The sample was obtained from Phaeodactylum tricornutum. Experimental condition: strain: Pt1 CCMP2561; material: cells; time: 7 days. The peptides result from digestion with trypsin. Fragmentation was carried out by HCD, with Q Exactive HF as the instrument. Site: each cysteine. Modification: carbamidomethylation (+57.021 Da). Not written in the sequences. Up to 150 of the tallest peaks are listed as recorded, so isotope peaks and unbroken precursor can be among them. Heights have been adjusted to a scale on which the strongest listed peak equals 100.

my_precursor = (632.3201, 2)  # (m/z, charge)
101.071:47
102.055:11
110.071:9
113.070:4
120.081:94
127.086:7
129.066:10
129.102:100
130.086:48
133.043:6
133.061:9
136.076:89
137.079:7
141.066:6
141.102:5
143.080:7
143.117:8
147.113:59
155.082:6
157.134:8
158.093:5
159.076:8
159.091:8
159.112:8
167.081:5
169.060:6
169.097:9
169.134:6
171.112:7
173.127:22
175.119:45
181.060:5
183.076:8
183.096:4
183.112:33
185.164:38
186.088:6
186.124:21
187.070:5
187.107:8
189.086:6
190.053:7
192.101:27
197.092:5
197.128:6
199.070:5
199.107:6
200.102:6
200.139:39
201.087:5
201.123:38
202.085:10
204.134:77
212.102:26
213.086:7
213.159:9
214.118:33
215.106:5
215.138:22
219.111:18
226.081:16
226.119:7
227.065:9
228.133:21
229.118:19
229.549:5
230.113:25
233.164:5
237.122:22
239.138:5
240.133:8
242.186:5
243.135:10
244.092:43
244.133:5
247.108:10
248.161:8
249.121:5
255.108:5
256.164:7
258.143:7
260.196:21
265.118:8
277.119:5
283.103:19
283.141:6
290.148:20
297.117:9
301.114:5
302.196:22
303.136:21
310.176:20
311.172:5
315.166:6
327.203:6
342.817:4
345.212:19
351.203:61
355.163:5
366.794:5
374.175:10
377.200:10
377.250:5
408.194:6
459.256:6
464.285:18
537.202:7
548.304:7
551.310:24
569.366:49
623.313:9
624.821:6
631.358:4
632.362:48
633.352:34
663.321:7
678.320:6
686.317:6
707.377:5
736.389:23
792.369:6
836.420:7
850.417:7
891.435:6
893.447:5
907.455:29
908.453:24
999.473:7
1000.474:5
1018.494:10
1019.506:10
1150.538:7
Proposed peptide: IDQGNANSLFGK (prob. 99%)
Modified residues: none; Theoretical neutral mass: 1262.6255 Da; Mass error: +0.1 ppm; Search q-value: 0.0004; From protein: Metacaspase (PHATRDRAFT_48151, B7G659); Order taken from the database: G4-N5, A6-N7
Marked peaks: 147.11 = y1, 204.13 = y2, 351.20 = y3, 464.29 = y4, 551.31 = y5, 736.39 = y7, 907.46 = y9, 1150.54 = y11, 229.12 = b2, 129.10 = y1-H2O, 130.09 = y1-NH3, 186.12 = y2-H2O, 187.11 = y2-NH3, 1018.49 = y10-NH3, 201.12 = a2, 623.31 = prec-H2O++, 301.11 = int DQG, 315.17 = int NSL, 101.07 = immonium Q, 120.08 = immonium F, 908.45 = y9 isotope, 1019.51 = y10-NH3 isotope